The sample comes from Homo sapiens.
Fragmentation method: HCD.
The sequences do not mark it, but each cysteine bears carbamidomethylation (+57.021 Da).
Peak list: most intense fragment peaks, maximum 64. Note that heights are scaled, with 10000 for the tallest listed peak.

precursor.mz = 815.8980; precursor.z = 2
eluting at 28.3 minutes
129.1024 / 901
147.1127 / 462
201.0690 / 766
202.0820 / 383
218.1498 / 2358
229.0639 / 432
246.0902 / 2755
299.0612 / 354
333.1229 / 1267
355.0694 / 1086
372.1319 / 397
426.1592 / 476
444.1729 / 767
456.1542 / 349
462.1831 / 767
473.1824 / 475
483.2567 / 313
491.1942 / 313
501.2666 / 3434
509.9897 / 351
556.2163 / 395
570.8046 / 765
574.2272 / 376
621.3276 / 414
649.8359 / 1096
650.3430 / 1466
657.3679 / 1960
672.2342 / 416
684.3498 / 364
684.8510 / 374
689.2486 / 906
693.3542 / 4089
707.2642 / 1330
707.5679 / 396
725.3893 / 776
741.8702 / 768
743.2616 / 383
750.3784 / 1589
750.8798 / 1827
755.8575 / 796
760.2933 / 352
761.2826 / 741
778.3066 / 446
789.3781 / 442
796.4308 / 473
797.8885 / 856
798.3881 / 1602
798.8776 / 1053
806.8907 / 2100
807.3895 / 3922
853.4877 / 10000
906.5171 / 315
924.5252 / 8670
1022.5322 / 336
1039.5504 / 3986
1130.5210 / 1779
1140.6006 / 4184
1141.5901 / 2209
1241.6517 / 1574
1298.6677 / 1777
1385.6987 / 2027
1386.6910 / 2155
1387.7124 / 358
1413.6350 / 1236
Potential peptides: {"MNSGTTDAPVRPGEAK": 0.99}
Chemical formula: C66H111N21O25S; Precursor error: +2.1 ppm; Explained intensity: 84%; Precursor neutral mass: 1629.781 Da; Residues whose order the peaks leave open: P9-V10, P12-E14
Identified fragments: [(129.1024, "y1-H2O"), (147.1127, "y1"), (202.0820, "internal NS"), (218.1498, "y2"), (229.0639, "b2-NH3"), (246.0902, "b2"), (333.1229, "b3"), (372.1319, "b4-H2O"), (473.1824, "b5-H2O"), (483.2567, "y5-H2O"), (491.1942, "b5"), (501.2666, "y5"), (570.8046, "y11²⁺"), (574.2272, "b6-H2O"), (621.3276, "y12²⁺"), (649.8359, "y13²⁺"), (650.3430, "y13²⁺ M+1"), (657.3679, "y6"), (684.3498, "y14-H2O²⁺"), (684.8510, "y14-H2O²⁺ M+1"), (689.2486, "b7-H2O"), (693.3542, "y14²⁺"), (707.2642, "b7"), (741.8702, "y15-NH3²⁺"), (750.3784, "y15²⁺"), (750.8798, "y15²⁺ M+1"), (760.2933, "b8-H2O"), (761.2826, "b8-NH3"), (778.3066, "b8"), (806.8907, "precursor-H2O²⁺"), (807.3895, "precursor-NH3²⁺"), (853.4877, "y8"), (906.5171, "y9-H2O"), (924.5252, "y9"), (1022.5322, "y10-NH3"), (1039.5504, "y10"), (1130.5210, "b11"), (1140.6006, "y11"), (1241.6517, "y12"), (1298.6677, "y13"), (1385.6987, "y14"), (1386.6910, "y14 M+1"), (1413.6350, "b14")]